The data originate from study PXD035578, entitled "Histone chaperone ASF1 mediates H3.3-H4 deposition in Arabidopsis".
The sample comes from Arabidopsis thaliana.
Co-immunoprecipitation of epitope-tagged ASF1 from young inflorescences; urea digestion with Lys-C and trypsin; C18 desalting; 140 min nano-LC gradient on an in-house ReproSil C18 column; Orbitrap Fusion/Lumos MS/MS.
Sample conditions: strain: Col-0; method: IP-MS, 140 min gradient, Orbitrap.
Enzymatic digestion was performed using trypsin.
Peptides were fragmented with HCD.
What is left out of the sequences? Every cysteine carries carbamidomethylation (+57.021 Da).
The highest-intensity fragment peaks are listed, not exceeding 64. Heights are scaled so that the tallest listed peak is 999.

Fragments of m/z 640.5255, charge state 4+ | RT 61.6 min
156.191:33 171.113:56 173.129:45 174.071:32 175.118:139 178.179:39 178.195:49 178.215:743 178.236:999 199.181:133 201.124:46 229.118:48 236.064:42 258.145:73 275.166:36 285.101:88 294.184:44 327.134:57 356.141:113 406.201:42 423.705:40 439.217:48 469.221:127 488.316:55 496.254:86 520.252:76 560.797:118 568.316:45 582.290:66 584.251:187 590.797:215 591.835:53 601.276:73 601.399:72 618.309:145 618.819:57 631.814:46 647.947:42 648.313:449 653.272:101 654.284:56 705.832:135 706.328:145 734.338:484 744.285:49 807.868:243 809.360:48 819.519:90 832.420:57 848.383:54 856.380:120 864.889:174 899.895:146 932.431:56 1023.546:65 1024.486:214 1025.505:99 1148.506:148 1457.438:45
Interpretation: HM(ox)ALDCSNFGDDRPLTGCSFSR, 0.99
Chemical formula: C104H159N33O37S3
Calculated mass: 2558.0737 Da
Share of listed intensity explained: 45%
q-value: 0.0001
Residues the ladder does not order: H1-M2, P14-C18, S19-S21
Peak assignments:
175.118,y(1)
201.124,internal-LD-CO
229.118,internal-LD
285.101,b(2)
356.141,b(3)
469.221,b(4)
496.254,y(4)
520.252,b(5)-CH4SO
582.290,y(10)-NH3(2+)
584.251,b(5)
590.797,y(10)(2+)
648.313,y(11)(2+)
705.832,y(12)(2+)
706.328,y(12)(2+) iso1
734.338,y(13)(2+)
744.285,b(6)
807.868,y(14)(2+)
856.380,y(15)-NH3(2+)
864.889,y(15)(2+)
899.895,y(16)-NH3(2+)
1024.486,y(9)